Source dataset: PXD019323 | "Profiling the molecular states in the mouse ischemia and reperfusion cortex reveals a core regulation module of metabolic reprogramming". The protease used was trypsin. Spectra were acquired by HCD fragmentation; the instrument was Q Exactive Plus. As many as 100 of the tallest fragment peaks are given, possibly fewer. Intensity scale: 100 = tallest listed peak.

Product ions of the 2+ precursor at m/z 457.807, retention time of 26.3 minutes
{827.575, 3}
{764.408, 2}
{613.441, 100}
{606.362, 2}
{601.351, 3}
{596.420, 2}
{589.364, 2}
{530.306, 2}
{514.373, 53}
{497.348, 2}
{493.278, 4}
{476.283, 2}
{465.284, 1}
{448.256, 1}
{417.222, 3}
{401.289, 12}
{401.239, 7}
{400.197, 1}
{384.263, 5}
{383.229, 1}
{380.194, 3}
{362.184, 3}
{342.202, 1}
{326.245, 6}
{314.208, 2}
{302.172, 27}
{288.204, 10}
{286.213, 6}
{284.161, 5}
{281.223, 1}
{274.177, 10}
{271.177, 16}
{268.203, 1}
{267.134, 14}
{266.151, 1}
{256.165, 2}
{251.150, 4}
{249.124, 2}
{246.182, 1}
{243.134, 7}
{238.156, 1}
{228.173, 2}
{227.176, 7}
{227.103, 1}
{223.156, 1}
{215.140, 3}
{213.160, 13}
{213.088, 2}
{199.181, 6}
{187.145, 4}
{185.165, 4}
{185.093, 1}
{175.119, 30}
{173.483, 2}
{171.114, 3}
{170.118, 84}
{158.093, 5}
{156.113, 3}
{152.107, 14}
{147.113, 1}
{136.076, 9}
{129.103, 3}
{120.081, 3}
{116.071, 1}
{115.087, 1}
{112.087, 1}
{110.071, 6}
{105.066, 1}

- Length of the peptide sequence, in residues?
  The peptide is 7 residues long.

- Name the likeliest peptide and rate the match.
  SK[hydroxyisobutyryl]VLILR
Estimated probability: 90%
Other contenders: none found

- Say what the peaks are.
  immonium R-NH3 112.087, y(1)-NH3 158.093, y(1) 175.119, internal VL-CO 185.165, internal LI-CO 199.181, internal VL 213.160, internal LI 227.176, y(2)-NH3 271.177, a(2) 274.177, b(2)-H2O 284.161, y(2) 288.204, b(2) 302.172, b(5)(2+) 314.208, internal VLI 326.245, b(3)-H2O 383.229, y(3)-NH3 384.263, b(3) 401.239, y(3) 401.289, y(4)-NH3 497.348, y(4) 514.373, y(5)-NH3 596.420, y(5) 613.441, y(6) 827.575